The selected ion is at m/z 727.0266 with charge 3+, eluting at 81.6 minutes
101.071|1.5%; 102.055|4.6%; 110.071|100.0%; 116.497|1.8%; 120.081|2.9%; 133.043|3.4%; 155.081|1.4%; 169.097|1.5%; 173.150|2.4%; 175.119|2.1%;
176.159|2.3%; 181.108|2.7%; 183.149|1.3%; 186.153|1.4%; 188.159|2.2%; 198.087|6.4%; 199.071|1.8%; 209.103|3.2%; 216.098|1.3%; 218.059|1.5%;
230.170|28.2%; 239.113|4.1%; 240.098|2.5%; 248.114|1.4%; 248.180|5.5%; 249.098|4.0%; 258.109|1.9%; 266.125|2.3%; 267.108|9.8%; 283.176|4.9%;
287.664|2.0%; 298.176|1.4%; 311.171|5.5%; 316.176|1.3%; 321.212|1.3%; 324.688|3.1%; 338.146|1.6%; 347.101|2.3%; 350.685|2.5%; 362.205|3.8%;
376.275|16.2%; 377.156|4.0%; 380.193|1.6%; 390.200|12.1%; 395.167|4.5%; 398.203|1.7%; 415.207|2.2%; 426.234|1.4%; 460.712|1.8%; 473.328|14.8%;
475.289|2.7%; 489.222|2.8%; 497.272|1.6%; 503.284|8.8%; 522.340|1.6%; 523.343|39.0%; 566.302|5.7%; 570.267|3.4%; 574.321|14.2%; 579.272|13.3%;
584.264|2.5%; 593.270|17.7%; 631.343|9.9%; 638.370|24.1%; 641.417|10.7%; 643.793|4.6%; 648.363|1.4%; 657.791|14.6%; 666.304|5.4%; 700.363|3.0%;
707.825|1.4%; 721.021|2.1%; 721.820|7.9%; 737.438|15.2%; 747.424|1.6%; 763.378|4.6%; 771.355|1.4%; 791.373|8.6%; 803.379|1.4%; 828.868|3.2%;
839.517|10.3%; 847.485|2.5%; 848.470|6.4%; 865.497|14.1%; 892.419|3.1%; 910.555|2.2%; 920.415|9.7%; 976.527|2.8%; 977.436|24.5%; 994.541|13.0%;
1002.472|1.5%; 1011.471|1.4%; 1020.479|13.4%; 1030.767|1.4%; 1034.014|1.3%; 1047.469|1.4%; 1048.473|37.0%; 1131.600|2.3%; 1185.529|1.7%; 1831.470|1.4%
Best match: [TMT6plex]-C[Carbamidomethyl]LAGC[Carbamidomethyl]EGAHEQVDFK[TMT6plex]
Match probability: 0.99
Next best: none close
Modified residues: a TMT 6/10/11-plex tag on the N-terminus, carbamidomethylation on C1, carbamidomethylation on C5 and a TMT 6/10/11-plex tag on K15 | Chemical formula: C87[13C]8H149N23[15N]2O29S2 | Theoretical neutral mass: 2178.0604 Da | Mass error: -1.1 ppm | Explained intensity: 78% | Backbone bonds with an ion: 14 of 14 | Taxon: Mus musculus | Neutral mass: 2178.058 Da | Stretches of unproven order: none
Labelled peaks: 376.275 (y1), 523.343 (y2), 638.370 (y3), 737.438 (y4), 865.497 (y5), 994.541 (y6), 1131.600 (y7), 566.302 (y7(2+)), 803.379 (y12(2+)), 390.200 (b1), 503.284 (b2), 574.321 (b3), 631.343 (b4), 791.373 (b5), 920.415 (b6), 977.436 (b7), 1048.473 (b8), 1185.529 (b9), 593.270 (b9(2+)), 657.791 (b10(2+)), 721.820 (b11(2+)), 771.355 (b12(2+)), 828.868 (b13(2+)), 847.485 (y5-18), 848.470 (y5-17), 976.527 (y6-18), 584.264 (b9-18(2+)), 362.205 (a1), 475.289 (a2), 763.378 (a5), 892.419 (a6), 1020.479 (a8), 721.021 (p-18(3+)), 181.108 (int(AH-28)), 209.103 (int(AH)), 218.059 (int(GC[Carbamidomethyl])), 239.113 (int(HE-28)), 240.098 (int(EQ-18)), 249.098 (int(HE-18)), 258.109 (int(EQ)), 266.125 (int(GAH)), 267.108 (int(HE)), 338.146 (int(AHE)), 347.101 (int(GC[Carbamidomethyl]E)), 377.156 (int(HEQ-18)), 395.167 (int(HEQ)), 101.071 (imm(Q)), 102.055 (imm(E)), 110.071 (imm(H)), 120.081 (imm(F)), 133.043 (imm(C(cam))), 230.170 (intact tag)

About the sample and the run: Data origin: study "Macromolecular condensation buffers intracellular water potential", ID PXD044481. Origin (species): Mus musculus. Experimental condition: material: primary lung fibroblasts; tmt channels: control, hypoosmotic, hyperosmotic, low temperature, high temperature (duplicates) mixed in one run. The digest was prepared with trypsin. Fragment spectra were generated by HCD and measured on Q Exactive.